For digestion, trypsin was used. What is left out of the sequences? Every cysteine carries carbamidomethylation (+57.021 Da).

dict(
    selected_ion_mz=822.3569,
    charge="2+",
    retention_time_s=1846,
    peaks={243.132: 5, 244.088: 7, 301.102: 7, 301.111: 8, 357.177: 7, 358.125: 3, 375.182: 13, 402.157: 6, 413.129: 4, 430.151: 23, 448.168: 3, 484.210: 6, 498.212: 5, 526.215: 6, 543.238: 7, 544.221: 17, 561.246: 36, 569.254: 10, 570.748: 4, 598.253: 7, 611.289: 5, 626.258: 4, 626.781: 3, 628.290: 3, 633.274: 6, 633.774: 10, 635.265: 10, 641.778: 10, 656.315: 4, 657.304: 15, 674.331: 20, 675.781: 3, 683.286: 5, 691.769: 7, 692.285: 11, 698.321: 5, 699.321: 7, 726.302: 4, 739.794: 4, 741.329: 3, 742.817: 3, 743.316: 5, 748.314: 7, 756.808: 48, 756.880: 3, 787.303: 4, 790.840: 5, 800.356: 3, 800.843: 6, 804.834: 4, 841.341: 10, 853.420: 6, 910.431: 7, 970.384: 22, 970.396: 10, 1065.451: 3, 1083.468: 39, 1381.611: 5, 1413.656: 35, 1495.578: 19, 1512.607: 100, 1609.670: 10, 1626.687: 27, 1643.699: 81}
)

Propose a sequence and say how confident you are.
DDPRNQDEIGENEL
Posterior probability: 0.99
Runners-up: nothing close

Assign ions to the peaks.
243.132 y2-H2O | 301.111 GEN internal | 357.177 y3-H2O | 375.182 y3 | 430.151 GENE internal | 484.210 b4 | 543.238 y5-H2O | 544.221 y5-NH3 | 561.246 y5 | 570.748 b10++ | 598.253 b5 | 611.289 PRNQD internal | 626.258 b11-H2O++ | 635.265 b11++ | 656.315 y6-H2O | 657.304 y6-NH3 | 674.331 y6 | 683.286 b12-H2O++ | 692.285 b12++ | 698.321 y12-H2O++ | 726.302 b6 | 756.808 b13++ | 841.341 b7 | 970.384 b8 | 1065.451 b9-H2O | 1083.468 b9 | 1413.656 y12 | 1495.578 b13-NH3 | 1512.607 b13 | 1643.699 prec

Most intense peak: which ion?
The signal at m/z 1512.607 is annotated b13: the first 13 residues (DDPRNQDEIGENE), charge 1+.

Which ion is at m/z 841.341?
m/z 841.341 is due to b7, that is, the first 7 residues (DDPRNQD), charge 1+.